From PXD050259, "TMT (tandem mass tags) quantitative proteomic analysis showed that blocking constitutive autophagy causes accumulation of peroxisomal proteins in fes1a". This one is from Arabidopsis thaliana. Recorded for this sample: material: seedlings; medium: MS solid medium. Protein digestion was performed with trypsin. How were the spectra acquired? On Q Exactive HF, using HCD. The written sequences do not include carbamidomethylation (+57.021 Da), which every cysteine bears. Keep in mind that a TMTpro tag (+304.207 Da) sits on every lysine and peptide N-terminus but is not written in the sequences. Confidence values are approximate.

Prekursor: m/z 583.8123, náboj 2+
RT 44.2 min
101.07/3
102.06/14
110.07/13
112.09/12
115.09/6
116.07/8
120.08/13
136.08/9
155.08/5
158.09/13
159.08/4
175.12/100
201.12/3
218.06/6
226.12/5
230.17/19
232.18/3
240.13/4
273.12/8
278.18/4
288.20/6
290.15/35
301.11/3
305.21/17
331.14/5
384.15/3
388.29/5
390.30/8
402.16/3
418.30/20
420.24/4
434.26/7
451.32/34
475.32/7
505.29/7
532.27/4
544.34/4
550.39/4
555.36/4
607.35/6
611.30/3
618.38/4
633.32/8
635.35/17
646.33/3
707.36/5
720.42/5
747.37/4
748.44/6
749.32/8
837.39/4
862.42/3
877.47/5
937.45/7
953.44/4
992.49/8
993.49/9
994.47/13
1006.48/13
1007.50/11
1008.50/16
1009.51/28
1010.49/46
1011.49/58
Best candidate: LGCIEDR
Confidence in the match: high
Formula: C42[13C]7H84N12[15N]2O16S
Monoisotopic mass: 1165.6086 Da
Precursor mass error: +1.2 ppm
Matched intensity: 39%
Bond coverage: 6 of 6
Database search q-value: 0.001
Neutral mass: 1165.610 Da
Residues the ladder does not order: none
Assignments: 175.12 -> y1, 290.15 -> y2, 532.27 -> y4, 749.32 -> y6, 418.30 -> b1, 475.32 -> b2, 635.35 -> b3, 748.44 -> b4, 877.47 -> b5, 158.09 -> y1-NH3, 273.12 -> y2-NH3, 402.16 -> y3-NH3, 390.30 -> a1, 607.35 -> a3, 331.14 -> internal-GCI, 102.06 -> immonium E, 112.09 -> immonium R-NH3, 305.21 -> whole tag